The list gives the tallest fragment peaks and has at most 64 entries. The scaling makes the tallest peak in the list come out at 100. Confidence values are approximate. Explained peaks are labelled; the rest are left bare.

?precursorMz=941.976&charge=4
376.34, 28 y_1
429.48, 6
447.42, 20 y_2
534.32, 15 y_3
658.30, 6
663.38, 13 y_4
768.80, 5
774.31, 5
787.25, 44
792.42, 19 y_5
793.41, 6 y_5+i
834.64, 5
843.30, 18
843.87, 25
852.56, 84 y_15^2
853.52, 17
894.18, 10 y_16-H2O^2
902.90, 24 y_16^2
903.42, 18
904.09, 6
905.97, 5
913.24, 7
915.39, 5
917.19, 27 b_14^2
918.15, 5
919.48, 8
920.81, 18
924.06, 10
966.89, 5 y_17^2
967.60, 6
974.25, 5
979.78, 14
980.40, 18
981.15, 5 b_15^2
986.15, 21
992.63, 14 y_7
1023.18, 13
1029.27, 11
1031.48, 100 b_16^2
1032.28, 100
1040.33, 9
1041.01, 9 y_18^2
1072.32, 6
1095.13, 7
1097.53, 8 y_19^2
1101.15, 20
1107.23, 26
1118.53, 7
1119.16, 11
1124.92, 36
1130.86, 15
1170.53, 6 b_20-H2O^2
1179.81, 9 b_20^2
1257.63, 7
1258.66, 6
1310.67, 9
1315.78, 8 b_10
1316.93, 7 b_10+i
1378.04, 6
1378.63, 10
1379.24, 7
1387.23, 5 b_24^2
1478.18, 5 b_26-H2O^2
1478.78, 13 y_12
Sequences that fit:
1) (+229.16)-AQPLEDLDGFQELFQTPAGANDSVTVEESAK(+229.16) (99%)
Calculated monoisotopic mass: 3763.8834 Da | Share of listed intensity explained: 43% | Measured neutral mass: 3763.875 Da | Residues the ladder does not order: A1-F10, Q11-E12, P17-G19, N21-V24, T25-V26

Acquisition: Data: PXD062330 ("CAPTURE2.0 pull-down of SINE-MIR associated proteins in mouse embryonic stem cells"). The material is from Mus musculus. Sample conditions: strain: embryonic stem cells; material: cells; extract: CAPTURE2.0 biotin pull-down (biotinylated dCas9 with MIR-targeting sgRNAs). Protein digestion was performed with trypsin. Instrument: Orbitrap Eclipse; fragmentation: CID. Low-resolution MS/MS; allow 0.5 m/z on fragment masses.